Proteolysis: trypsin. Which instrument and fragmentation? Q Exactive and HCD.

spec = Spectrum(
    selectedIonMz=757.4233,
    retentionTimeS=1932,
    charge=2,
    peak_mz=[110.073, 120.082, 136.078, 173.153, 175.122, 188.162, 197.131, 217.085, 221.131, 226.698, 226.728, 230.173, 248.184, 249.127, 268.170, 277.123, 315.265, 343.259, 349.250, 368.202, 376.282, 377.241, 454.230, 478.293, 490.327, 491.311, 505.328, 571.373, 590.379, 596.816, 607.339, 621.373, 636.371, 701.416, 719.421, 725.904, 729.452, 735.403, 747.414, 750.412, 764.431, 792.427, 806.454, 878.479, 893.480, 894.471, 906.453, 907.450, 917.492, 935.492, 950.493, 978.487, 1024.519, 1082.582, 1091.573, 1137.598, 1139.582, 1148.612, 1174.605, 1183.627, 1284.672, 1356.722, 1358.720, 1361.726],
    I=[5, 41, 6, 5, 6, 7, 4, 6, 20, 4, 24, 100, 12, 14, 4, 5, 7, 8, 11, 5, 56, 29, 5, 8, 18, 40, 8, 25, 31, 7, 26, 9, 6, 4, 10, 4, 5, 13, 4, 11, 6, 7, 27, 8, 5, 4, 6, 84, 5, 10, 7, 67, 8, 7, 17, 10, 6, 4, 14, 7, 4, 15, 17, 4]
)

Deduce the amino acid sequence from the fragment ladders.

Charge 2+ and m/z 757.4233 put the neutral mass of the precursor at 1512.832 Da.

y ladder as read from the C-terminus, with water plus a proton (19.018) as the base:
y1 376.282: +357.264 = K(+229.16)
y2 505.328: +129.046 = E
y3 636.371: +131.043 = M
y4 764.431: +128.060 = Q
y5 893.480: +129.049 = E
y6 1024.519: +131.039 = M
y7 1137.598: +113.079 = L/I
Remainder from the last y ion to MH+: 376.24 = F with the terminal +229.16

The b-ion series, read from the N-terminus, with a start of 1.007 (one proton):
b1 377.241: +376.234 = F with the terminal +229.16
b2 490.327: +113.086 = L/I
b3 621.373: +131.046 = M
b4 750.412: +129.039 = E
b5 878.479: +128.067 = Q
Last b ion to whole peptide (MH+, less water): 617.35 = residues not identified by this step

So the match is (tmt)-FLMEQMEK(tmt), and its mass works out to 1512.809 Da. Caveat: nothing in these steps tells L from I.

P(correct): 99%
Labelled peaks:
230.173: intact tag
376.282: y1
120.082: immonium F
377.241: b1
490.327: b2
349.250: a1
750.412: b4
1137.598: y7
621.373: b3
878.479: b5
1024.519: y6
505.328: y2
764.431: y4
636.371: y3
893.480: y5
894.471: y5 isotope